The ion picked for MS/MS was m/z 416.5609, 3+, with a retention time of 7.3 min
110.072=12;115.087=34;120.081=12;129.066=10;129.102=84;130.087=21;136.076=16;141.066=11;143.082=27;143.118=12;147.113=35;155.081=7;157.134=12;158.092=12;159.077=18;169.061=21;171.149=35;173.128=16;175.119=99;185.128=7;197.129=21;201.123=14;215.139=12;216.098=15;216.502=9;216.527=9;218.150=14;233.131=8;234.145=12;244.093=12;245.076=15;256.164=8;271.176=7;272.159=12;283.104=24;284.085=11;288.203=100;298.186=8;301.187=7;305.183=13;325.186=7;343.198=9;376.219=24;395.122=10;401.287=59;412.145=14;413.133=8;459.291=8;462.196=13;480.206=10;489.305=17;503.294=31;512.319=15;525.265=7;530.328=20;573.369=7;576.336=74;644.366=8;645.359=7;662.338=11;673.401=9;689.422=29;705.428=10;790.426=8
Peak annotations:
- 147.113: y1+
- 218.150: y2+
- 662.338: y6+
- 790.426: y7+
- 525.265: y10++
- 256.164: b3+
- 129.102: y1-H2O+
- 130.087: y1-NH3+
- 201.123: y2-NH3+
- 301.187: y3-H2O+
- 171.149: a2+
Best candidate: VVGAMKDDLTAK, fairly confident, 90%
Formula: C53H94N14O18S | Calculated monoisotopic mass: 1246.6591 Da | Precursor mass error: +1.4 ppm | Backbone bonds with an ion: 6 of 11 | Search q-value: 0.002 | From protein: Thioredoxin domain-containing protein (LOC104582621, I1HHU7) | Protein's organism: Brachypodium distachyon | Order not fixed by the main ion series: A4-M5, D7-T10
Further peaks fit a co-eluting peptide: AAISIAASK (2+, m/z 416.25): b2+ 143.082, y2+ 234.145, y3+ 305.183, b4+ 343.198, y4+ 376.219, y5+ 489.305, y6+ 576.336, y7+ 689.422

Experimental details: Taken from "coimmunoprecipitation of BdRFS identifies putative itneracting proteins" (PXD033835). The specimen is from Brachypodium distachyon. Peptides were generated by digestion with trypsin. MS2 spectra: HCD, acquired on Q Exactive HF.